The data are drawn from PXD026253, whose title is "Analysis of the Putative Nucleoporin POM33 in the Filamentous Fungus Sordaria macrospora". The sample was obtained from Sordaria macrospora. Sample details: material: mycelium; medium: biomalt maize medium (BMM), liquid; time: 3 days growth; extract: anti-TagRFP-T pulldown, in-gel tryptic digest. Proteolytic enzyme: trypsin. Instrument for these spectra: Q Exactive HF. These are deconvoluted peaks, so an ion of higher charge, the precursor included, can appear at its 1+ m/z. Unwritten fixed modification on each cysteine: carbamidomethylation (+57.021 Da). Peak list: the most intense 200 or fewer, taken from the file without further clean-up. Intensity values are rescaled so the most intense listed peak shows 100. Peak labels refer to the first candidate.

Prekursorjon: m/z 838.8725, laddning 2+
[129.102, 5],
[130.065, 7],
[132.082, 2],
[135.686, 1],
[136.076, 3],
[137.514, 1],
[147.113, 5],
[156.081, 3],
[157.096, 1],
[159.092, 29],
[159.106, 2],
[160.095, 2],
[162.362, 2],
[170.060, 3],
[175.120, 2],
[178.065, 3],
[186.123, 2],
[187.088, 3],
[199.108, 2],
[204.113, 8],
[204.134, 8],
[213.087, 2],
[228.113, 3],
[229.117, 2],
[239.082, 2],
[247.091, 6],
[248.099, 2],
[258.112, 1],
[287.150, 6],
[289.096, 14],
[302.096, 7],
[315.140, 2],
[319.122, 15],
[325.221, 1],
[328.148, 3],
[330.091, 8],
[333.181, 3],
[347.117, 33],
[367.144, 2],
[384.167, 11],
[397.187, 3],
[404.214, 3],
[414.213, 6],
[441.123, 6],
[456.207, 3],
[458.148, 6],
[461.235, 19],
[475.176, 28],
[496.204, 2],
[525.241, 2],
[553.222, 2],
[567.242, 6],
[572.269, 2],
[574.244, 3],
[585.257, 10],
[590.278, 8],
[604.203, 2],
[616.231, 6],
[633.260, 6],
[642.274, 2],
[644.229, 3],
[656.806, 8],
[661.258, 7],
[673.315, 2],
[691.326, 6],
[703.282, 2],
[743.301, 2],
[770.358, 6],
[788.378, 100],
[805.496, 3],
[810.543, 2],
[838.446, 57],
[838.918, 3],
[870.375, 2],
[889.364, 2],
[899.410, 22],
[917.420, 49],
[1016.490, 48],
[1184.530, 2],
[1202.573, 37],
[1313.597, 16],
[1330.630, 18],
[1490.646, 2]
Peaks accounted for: 147.113 y1 +K; 204.134 y2 +G; 333.181 y3 +E; 404.214 y4 +A; 461.235 y5 +G; 590.278 y6 +E; 691.326 y7 +T; 788.378 y8 +P; 917.420 y9 +E; 1016.490 y10 +V; 1202.573 y11 +W; 1330.630 y12 +Q; 1490.646 y13 +C; 347.117 b2 +WC; 475.176 b3 +Q; 661.258 b4 +W; 889.364 b6 +VE; 129.102 y1-H2O; 186.123 y2-H2O; 572.269 y6-H2O; 673.315 y7-H2O; 899.410 y9-H2O; 1313.597 y12-NH3; 656.806 y12-H2O(2+); 458.148 b3-NH3; 644.229 b4-NH3; 743.301 b5-NH3; 319.122 a2; 633.260 a4; 199.108 internal PT; 229.117 internal VE; 289.096 internal CQ; 328.148 internal EPT; 414.213 internal QWV; 456.207 internal PTEGA; 574.244 internal CQWV; 159.092 imm(W); 160.095 imm(W) M+1
Top hit: WCQWVEPTEGAEGK - confident
PTMs: only the fixed ones
Chemical formula: C74H105N19O24S
Mass error: +0.2 ppm
Intensity explained: 71%
Source protein: Fatty acid desaturase domain-containing protein (SMACR_03650, A0A8S8ZWD9)
Order not fixed by the main ion series: none